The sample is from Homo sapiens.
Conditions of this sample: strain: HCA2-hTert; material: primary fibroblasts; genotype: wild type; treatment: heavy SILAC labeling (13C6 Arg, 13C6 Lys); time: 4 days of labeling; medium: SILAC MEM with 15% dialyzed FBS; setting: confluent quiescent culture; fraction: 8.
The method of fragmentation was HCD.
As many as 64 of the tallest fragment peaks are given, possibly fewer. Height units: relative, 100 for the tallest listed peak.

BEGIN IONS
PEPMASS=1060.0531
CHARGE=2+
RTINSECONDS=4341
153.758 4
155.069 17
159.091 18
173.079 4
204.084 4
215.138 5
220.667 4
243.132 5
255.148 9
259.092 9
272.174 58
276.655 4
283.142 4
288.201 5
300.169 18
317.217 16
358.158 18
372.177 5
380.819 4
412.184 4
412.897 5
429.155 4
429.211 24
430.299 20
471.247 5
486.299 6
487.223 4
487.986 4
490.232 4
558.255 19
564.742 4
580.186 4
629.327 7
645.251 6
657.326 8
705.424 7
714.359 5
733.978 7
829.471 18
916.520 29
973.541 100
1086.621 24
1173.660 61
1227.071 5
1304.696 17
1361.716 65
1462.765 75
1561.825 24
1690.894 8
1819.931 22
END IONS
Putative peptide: WIEEVTGMSIGPNFQLGLK
Conf.: 0.99
PTMs: none
Molecular formula: C97H151N23O28S
Mass error: +4.6 ppm
Share of listed intensity explained: 82%
Bond coverage: 13 of 18
Stretches of unproven order: W1-I2, P12-N13, F14-Q15, G17-K19
Ion assignments: {"y3 +GLK": 317.22, "y4 +L": 430.30, "y6 +FQ": 705.42, "y8 +PN": 916.52, "y9 +G": 973.54, "y10 +I": 1086.62, "y11 +S": 1173.66, "y12 +M": 1304.70, "y13 +G": 1361.72, "y14 +T": 1462.77, "y15 +V": 1561.83, "y16 +E": 1690.89, "y17 +E": 1819.93, "b2 +WI": 300.17, "b3 +E": 429.21, "b4 +E": 558.26, "b5 +V": 657.33, "a2": 272.17, "a5": 629.33, "IE-CO internal": 215.14, "IE internal": 243.13, "EE internal": 259.09, "EEV internal": 358.16, "IEE internal": 372.18, "W immonium": 159.09}